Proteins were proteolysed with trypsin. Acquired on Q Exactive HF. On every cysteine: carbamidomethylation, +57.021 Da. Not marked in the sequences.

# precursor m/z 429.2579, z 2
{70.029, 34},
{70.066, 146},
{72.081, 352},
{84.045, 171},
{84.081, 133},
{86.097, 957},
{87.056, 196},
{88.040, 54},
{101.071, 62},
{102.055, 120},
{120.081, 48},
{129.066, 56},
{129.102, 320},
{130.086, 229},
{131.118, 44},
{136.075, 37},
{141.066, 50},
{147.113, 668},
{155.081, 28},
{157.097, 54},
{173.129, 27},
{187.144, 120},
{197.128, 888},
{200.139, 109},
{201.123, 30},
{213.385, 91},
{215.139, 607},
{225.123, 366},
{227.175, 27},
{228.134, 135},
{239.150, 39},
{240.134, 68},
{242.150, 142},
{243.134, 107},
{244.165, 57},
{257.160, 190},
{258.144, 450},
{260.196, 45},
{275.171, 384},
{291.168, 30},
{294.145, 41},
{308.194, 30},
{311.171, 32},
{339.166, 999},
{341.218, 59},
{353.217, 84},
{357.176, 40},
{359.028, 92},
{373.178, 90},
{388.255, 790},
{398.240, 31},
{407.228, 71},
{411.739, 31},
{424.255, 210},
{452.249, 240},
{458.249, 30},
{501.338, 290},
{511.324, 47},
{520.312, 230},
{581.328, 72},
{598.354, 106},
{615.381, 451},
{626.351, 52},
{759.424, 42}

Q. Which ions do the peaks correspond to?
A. 339.166 -> b3-H2O, 86.097 -> imm(L/I), 388.255 -> y3, 147.113 -> y1, 215.139 -> a2, 615.381 -> y5, 258.144 -> y2-NH3, 275.171 -> y2, 225.123 -> b2-H2O, 129.102 -> y1-H2O, 501.338 -> y4, 452.249 -> b4-H2O, 130.086 -> y1-NH3, 87.056 -> imm(N), 257.160 -> y2-H2O, 84.045 -> imm(E-H2O), 242.150 -> int(LQ), 228.134 -> int(LN), 84.081 -> imm(K-NH3), 102.055 -> a1, 200.139 -> int(LN-CO), 243.134 -> b2, 598.354 -> y5-NH3, 101.071 -> imm(Q), 341.218 -> int(LNL), 357.176 -> b3, 308.194 -> y5++, 227.175 -> int(LL)

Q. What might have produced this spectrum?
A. ELNLLQK
Probability correct: 99%

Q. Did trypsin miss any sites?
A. None present.